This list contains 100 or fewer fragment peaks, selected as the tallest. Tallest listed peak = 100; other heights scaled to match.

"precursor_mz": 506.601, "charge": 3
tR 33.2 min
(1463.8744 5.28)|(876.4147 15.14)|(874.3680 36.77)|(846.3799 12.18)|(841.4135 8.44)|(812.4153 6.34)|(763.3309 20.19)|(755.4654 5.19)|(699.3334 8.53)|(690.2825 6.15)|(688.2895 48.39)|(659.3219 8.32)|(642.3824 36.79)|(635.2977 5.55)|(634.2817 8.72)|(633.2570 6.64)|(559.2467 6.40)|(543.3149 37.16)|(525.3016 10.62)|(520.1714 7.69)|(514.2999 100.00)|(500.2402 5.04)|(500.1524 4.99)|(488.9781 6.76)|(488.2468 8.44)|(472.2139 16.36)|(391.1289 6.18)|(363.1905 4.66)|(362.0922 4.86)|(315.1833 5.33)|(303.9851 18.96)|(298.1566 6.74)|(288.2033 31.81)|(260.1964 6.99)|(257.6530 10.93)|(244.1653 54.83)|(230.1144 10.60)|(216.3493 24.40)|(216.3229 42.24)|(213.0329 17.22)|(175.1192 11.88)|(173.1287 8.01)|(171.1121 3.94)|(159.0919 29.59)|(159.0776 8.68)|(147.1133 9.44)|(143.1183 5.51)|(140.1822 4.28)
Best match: KVESVVLEM[Oxidation]QDPK, high, 99%
PTMs: oxidation on M9 | Share of listed intensity explained: 31% | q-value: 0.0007 | Protein's organism: Danio rerio | Precursor neutral mass: 1516.781 Da | Order not shown by the fragments: K1-V5, M9-D11
Matched peaks: 147.11 -> y1, 244.17 -> y2, 391.13 -> internal M[Oxidation]QD, 488.25 -> y8++, 520.17 -> internal EM[Oxidation]QD, 525.30 -> b5-H2O, 543.31 -> b5, 634.28 -> y5, 642.38 -> b6, 699.33 -> y6-CH4SO, 755.47 -> b7, 763.33 -> y6, 812.42 -> y7-CH4SO, 876.41 -> y7

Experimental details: In terms of species, the sample is from Danio rerio. Outer segments isolated from dissected retinae, sucrose gradient enrichment, iST kit digestion (trypsin), iRT spike-in; nanoLC C18 (M-Class) on Q Exactive HF-X, DDA top20 HCD, label-free quantification. Experimental condition: material: photoreceptor outer segments (retina); genotype: wild type sibling; time: adult, 5 months; extract: sucrose gradient enriched outer segments. Protein digestion was performed with trypsin. Fragmented using HCD.